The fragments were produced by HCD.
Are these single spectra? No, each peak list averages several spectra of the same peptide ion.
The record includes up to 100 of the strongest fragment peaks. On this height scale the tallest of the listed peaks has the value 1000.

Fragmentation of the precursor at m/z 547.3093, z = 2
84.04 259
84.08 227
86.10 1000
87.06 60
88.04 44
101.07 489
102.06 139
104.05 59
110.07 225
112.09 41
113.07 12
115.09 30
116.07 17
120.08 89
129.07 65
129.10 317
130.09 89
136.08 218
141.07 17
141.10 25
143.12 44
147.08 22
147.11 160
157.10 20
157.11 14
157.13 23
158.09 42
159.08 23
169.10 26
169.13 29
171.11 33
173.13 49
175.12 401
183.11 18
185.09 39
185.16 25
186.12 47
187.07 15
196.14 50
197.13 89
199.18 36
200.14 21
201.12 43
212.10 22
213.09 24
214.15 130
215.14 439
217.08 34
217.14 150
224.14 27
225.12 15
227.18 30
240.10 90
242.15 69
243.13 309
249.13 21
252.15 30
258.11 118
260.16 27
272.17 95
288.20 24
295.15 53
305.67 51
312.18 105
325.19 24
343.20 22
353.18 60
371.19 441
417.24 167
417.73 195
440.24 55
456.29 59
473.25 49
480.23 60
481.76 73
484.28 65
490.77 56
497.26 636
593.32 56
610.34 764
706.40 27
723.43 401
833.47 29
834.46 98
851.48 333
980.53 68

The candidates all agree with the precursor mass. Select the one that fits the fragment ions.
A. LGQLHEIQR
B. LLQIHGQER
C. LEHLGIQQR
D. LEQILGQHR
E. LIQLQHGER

Answer: D

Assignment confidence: very strong, 99%
Labelled peaks:
86.10  Imm-L/I
610.34  y5
497.26  y4
101.07  Imm-Q
371.19  b3
215.14  a2
723.43  y6
175.12  y1
851.48  y7
243.13  b2
84.04  Imm-E-H2O
110.07  Imm-H
417.73  y7-NH3++
102.06  Imm-E
214.15  internal-QI-CO
258.11  internal-EQ
312.18  y2
834.46  y7-NH3
240.10  internal-EQ-H2O
481.76  y8-H2O++
242.15  internal-QI
980.53  y8
484.28  b4
353.18  b3-H2O
480.23  y4-NH3
456.29  a4
490.77  y8++
593.32  y5-NH3
440.24  y3
295.15  y2-NH3
305.67  y5++
143.12  internal-LG-CO
158.09  y1-NH3
112.09  Imm-R-NH3
199.18  internal-IL-CO
171.11  internal-LG
227.18  internal-IL
706.40  y6-NH3
343.20  a3
249.13  y4++
225.12  b2-H2O
157.11  y1-H2O